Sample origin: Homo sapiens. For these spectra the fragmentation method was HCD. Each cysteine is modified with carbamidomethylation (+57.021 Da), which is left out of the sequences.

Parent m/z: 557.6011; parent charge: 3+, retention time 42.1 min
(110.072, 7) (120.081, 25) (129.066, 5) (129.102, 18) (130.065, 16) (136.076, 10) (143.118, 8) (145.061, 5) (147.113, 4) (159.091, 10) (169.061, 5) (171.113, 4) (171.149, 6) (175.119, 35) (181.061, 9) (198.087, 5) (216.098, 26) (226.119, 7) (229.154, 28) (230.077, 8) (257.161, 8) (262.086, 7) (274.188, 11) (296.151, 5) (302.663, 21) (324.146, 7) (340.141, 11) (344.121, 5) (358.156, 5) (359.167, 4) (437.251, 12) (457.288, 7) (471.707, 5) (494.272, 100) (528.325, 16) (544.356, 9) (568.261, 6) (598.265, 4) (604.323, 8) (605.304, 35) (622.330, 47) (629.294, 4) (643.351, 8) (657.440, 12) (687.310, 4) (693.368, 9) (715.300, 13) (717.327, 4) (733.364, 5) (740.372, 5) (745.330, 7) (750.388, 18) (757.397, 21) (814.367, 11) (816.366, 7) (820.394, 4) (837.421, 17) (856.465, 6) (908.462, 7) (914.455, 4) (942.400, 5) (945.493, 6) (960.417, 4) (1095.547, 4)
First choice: [+42.0106]-SAGYRWASGAQGYVR
Confidence: 0.90
Runners-up: none
Modifications: acetylation on the N-terminus | Chemical formula: C74H107N23O22 | Error: -8.7 ppm | Matched intensity: 49% | Protein's organism: Homo sapiens | Residues the ladder does not order: S1-W6
Peak assignments: 129.066 (AG internal); 136.076 (imm. Y); 145.061 (SG internal); 159.091 (imm. W); 175.119 (y1); 198.087 (ASG-H2O internal); 216.098 (ASG internal); 257.161 (y2-NH3); 274.188 (y2); 437.251 (y3); 494.272 (y4); 605.304 (y5-NH3); 622.330 (y5); 693.368 (y6); 733.364 (y7-NH3); 750.388 (y7); 820.394 (y8-NH3); 837.421 (y8); 908.462 (y9)